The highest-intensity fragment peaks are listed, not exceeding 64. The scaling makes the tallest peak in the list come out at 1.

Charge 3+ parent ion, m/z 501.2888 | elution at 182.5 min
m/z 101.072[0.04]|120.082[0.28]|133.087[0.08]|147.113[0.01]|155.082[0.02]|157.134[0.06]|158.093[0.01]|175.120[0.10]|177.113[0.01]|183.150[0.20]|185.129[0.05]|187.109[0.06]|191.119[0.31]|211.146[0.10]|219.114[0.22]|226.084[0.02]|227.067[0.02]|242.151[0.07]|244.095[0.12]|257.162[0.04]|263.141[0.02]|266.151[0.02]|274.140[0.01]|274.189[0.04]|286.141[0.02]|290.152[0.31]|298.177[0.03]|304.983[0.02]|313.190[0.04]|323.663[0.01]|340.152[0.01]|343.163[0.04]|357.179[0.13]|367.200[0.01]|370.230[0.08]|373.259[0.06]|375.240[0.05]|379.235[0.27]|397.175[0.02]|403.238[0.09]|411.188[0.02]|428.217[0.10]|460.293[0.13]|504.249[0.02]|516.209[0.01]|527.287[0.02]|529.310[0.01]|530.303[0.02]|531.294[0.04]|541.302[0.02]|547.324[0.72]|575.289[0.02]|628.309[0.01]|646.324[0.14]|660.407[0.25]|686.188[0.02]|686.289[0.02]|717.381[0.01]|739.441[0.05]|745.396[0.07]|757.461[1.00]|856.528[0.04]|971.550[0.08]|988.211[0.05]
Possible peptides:
#1 AFALQDVPLSSVVR - 99%
Modified residues: none | Chemical formula: C68H112N18O20 | Theoretical neutral mass: 1500.8300 Da | Error: +9.7 ppm | Matched intensity: 91% | Backbone bonds with an ion: 12 of 13 | Source protein: Large ribosomal subunit protein uL11m (MRPL11, Q9Y3B7) | Neutral mass: 1500.845 Da
Explained peaks: 757.461: y7 | 547.324: y5 | 290.152: b3 | 191.119: a2 | 120.082: immonium F | 379.235: y7++ | 660.407: y6 | 219.114: b2 | 183.150: internal PL-CO | 646.324: b6 | 460.293: y4 | 357.179: internal LQD | 244.095: internal QD | 211.146: internal PL | 175.120: y1 | 428.217: internal ALQD | 403.238: b4 | 370.230: y7-H2O++ | 971.550: y9 | 242.151: internal LQ | 745.396: b7 | 157.134: internal AL-CO | 187.109: internal SV | 373.259: y3 | 185.129: internal AL | 375.240: a4 | 343.163: internal QDV | 257.162: y2-NH3 | 531.294: b5 | 313.190: internal ALQ | 101.072: immonium Q | 856.528: y8 | 274.189: y2 | 298.177: internal PLS | 541.302: y10-H2O++ | 274.140: internal SSV | 158.093: y1-NH3 | 628.309: b6-H2O | 529.310: y5-H2O

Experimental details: Species of origin: Homo sapiens. Sample conditions: method: Q Exactive, LC-MS/MS. The technique used to fragment the peptides was HCD.